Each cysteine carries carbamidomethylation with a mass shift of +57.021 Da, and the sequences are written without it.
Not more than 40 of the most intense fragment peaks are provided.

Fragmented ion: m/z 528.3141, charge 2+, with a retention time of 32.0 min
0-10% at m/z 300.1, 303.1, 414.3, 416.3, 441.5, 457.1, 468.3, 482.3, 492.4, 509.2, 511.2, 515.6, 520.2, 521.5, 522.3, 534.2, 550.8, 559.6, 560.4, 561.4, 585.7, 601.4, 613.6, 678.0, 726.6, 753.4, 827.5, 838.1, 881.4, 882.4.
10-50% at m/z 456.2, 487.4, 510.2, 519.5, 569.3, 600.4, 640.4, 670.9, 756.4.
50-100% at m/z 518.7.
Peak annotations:
- 300.1: b3
- 303.1: y2
- 414.3: y8²⁺
- 416.3: y3
- 456.2: b5
- 457.1: b5+i
- 487.4: y4
- 569.3: b6
- 600.4: y5
- 601.4: y5+i
- 640.4: b7
- 753.4: b8
- 756.4: y7
- 827.5: y8
- 881.4: b9
First choice: DLAGVIAIQR
ID confidence: moderate
Lower-ranked matches: DLAGVLALQR - very weak
Mass alone cannot separate the I and L versions.
Precursor neutral mass: 1054.614 Da

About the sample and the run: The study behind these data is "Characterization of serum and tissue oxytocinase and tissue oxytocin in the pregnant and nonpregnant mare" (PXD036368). The sample under study is from Equus caballus. Digested with trypsin. For these measurements the instrument was Orbitrap Fusion. MS2 resolution: low (0.5 m/z tolerance).